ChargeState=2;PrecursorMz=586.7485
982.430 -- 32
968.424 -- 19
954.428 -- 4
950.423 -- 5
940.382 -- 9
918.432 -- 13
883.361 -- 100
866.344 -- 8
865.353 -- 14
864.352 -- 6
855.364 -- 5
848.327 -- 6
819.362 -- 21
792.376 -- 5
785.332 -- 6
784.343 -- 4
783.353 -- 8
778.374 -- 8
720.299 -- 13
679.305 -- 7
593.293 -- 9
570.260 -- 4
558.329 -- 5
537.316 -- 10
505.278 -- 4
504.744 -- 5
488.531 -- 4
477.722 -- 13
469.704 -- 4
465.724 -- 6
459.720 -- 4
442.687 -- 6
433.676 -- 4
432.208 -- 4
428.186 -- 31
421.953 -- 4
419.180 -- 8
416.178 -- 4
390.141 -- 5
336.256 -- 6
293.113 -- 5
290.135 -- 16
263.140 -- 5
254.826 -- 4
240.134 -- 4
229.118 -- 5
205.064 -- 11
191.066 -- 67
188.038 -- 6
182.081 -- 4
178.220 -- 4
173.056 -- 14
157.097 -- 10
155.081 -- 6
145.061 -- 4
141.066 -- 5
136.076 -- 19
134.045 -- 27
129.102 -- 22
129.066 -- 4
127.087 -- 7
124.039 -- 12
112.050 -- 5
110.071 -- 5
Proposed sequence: GM[Oxidation]GQKDSYVGD [0.99]
Modifications: oxidation on M2
Mass error: +0.8 ppm
Bond coverage: 6 of 10
Observed mass: 1171.482 Da
Fragment annotation: 134.05 -> y1 +D | 191.07 -> y2 +G | 290.14 -> y3 +V | 783.35 -> y7 | 968.42 -> y9 +GQ | 205.06 -> b2 +GM[Oxidation] | 390.14 -> b4 +GQ | 720.30 -> b7 +KDS | 883.36 -> b8 +Y | 982.43 -> b9 +V | 173.06 -> y2-H2O | 950.42 -> y9-H2O | 141.07 -> b2-CH4SO | 819.36 -> b8-CH4SO | 865.35 -> b8-H2O | 918.43 -> b9-CH4SO | 855.36 -> a8 | 129.10 -> int. VG-CO | 157.10 -> int. VG | 263.14 -> int. YV | 136.08 -> imm(Y)

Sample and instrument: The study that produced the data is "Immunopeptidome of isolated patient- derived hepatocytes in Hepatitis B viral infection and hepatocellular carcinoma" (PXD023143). Sample species: Homo sapiens. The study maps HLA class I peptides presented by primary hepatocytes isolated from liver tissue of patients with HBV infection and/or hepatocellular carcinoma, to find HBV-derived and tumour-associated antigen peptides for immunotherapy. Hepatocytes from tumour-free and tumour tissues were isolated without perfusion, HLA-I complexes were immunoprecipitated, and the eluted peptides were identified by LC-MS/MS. Conditions of this sample: extract: HLA-I bound peptides (immunoprecipitation). Protease: none. MS2 spectra: HCD, acquired on Orbitrap Fusion Lumos.